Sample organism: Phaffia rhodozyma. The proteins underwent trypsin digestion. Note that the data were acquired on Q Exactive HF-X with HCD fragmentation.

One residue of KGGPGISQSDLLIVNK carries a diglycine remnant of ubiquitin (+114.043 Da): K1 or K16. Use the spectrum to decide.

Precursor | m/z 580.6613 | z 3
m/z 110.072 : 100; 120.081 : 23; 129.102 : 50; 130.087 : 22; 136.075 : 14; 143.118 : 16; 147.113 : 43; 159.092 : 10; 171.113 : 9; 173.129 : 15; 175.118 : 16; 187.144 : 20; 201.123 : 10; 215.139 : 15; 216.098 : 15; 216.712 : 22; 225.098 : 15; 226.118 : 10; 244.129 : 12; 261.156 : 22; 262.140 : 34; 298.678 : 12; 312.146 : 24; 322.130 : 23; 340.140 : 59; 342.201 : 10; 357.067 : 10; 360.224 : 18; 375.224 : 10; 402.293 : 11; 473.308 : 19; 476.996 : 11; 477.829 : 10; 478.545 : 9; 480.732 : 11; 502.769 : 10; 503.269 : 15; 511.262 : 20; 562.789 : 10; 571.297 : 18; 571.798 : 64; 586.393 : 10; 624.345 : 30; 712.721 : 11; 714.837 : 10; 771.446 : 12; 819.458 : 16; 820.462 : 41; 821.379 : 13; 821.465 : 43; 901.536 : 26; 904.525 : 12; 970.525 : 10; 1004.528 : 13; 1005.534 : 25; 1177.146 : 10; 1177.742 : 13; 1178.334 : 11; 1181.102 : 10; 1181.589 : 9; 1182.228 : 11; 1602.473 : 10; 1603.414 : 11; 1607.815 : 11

The modification is assigned to K1: K[GG]GGPGISQSDLLIVNK. The assignment to K1 agrees with y_1 at 147.113, b_6 at 624.345 and y_8 at 901.536, while the assignment to K16 does not.

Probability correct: 0.99
Marked peaks:
129.102 y_1-H2O
130.087 y_1-NH3
147.113 y_1
244.129 y_2-NH3
261.156 y_2
360.224 y_3
473.308 y_4
511.262 b_5
586.393 y_5
624.345 b_6
901.536 y_8